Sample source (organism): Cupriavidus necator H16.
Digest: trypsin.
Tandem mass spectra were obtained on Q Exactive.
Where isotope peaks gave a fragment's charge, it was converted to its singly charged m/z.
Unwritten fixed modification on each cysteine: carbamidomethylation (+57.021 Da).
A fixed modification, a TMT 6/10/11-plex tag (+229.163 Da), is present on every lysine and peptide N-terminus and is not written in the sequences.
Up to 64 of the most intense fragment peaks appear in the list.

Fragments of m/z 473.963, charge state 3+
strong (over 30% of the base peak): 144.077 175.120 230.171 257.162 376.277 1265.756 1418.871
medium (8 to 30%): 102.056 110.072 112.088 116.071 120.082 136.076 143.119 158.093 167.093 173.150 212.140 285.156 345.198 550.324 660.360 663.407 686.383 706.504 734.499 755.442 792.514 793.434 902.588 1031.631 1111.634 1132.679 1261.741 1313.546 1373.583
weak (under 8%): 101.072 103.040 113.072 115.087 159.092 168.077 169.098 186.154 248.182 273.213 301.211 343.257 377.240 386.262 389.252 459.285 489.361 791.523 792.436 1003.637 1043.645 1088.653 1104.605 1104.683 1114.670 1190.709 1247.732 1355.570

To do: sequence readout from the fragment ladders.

The precursor appears at m/z 473.963 with charge 3+; its neutral mass is 1418.867 Da.

Series: y; read from: C-terminus; start: water plus a proton (19.018):
y1 175.120: +156.102 = R
y3 389.252: +214.132 = a gap (could be L/I + T, in either order)
y? 686.383: +297.131 = a gap of unknown composition
y? 1043.645: +357.262 = K(+229.16)
Remaining mass between the last y ion and MH+: 376.23 = F with the terminal +229.16

b series, N-terminal residue first, counted from a proton (1.007):
b1 377.240: +376.233 = F with the terminal +229.16
b2 734.499: +357.259 = K(+229.16)
b4 902.588: +168.089 = a gap (could be A + P, in either order)
b5 1031.631: +129.043 = E
b6 1132.679: +101.048 = T
Going from the last b ion to the whole peptide (MH+ minus water): 269.18 = a gap (could be L/I + R, in either order)

Given the precursor mass, the b ion at 1132.679 and the y ion at 175.120 break bonds that are 113.08 apart: L/I

From these steps alone: FK[168.089]ETLR. Each L may be isoleucine.

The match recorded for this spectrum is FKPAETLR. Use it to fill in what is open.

The gap of 168.089 is PA, calculated 168.090.
Its calculated mass is 1418.865 Da, and the precursor gives 1418.867.

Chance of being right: 0.99
Assignments:
- 102.06: imm(E)
- 112.09: imm(R-NH3)
- 120.08: imm(F)
- 158.09: y1-NH3
- 175.12: y1
- 230.17: tag ion
- 377.24: b1
- 389.25: y3
- 686.38: y6
- 706.50: a2
- 734.50: b2
- 902.59: b4
- 1003.64: a5
- 1031.63: b5
- 1043.65: y7
- 1104.68: a6
- 1114.67: b6-H2O
- 1132.68: b6